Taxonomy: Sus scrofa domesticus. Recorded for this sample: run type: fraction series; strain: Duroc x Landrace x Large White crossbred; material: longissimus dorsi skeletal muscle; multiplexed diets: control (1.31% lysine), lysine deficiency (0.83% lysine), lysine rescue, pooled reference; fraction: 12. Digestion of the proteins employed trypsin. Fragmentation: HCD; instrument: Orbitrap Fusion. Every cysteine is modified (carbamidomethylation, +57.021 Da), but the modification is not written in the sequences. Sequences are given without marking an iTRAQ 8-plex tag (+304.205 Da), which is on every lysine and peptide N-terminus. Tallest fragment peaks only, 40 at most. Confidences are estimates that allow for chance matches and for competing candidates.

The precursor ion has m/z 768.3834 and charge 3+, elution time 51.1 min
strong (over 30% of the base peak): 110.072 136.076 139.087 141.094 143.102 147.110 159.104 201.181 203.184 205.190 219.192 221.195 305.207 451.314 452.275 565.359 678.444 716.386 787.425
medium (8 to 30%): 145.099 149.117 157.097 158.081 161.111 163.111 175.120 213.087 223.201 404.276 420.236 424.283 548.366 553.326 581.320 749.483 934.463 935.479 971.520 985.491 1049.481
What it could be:
1. FTYAM(ox)DTM(ox)EQALNK (confidence 0.99)
Modifications: oxidation on M5 and oxidation on M8
Elemental formula: C86[13C]14H159N23[15N]2O32S2
Calculated mass: 2302.1435 Da
Neutral mass: 2302.128 Da
Peak labels:
ion	m/z
y1	451.314
b1	452.275
y2	565.359
b4	787.425
y3	678.444
b3	716.386
immonium Y	136.076
b2	553.326
y4	749.483
b6	1049.481
b6-CH4SO	985.491
a1	424.283
b5	934.463